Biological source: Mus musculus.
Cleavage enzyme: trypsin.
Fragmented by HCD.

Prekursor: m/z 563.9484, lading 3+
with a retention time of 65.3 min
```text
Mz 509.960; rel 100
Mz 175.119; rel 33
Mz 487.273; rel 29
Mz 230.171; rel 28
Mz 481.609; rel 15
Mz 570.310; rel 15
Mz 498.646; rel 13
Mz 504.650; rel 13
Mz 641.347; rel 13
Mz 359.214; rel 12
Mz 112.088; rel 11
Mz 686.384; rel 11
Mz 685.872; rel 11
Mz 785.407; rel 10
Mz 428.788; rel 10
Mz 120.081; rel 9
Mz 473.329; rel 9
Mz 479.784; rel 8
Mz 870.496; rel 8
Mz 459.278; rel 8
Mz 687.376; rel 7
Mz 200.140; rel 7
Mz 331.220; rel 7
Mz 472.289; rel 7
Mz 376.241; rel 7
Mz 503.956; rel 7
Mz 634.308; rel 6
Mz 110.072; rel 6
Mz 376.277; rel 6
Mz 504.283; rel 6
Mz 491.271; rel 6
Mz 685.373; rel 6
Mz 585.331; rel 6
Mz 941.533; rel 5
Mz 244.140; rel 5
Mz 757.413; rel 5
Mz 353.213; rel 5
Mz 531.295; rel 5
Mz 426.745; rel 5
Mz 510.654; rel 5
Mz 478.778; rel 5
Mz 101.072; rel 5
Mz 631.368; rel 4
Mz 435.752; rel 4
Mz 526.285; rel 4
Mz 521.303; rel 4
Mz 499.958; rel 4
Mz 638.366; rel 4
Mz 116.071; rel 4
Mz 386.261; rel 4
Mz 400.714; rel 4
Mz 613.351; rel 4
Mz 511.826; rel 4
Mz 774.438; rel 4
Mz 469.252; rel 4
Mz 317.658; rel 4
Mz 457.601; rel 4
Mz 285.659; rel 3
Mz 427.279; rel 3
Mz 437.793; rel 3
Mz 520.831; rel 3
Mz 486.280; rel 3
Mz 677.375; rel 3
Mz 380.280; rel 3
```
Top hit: [TMT6plex]-EQM[Oxidation]AIS[Phospho]GGFIRR, probability 99%
PTMs: a TMT 6/10/11-plex tag on the N-terminus, oxidation on M3 and phosphorylation on S6 | Monoisotopic mass: 1688.8272 Da | Intensity explained: 36% | Taxon: Mus musculus | Residues the ladder does not order: A4-S6, G7-I10
What each peak is: 175.12 is y1; 331.22 is y2; 353.21 is y6^2; 359.21 is b1; 487.27 is b2; 634.31 is b3; 427.28 is y3-NH3; 631.37 is y5-NH3; 774.44 is y7-H3PO4; 479.78 is y9-H3PO4^2; 570.31 is b3-CH4SO; 641.35 is b4-CH4SO; 459.28 is a2; 531.30 is precursor-H3PO4^3; 101.07 is Imm-Q; 112.09 is Imm-R-NH3; 120.08 is Imm-F; 230.17 is tag ion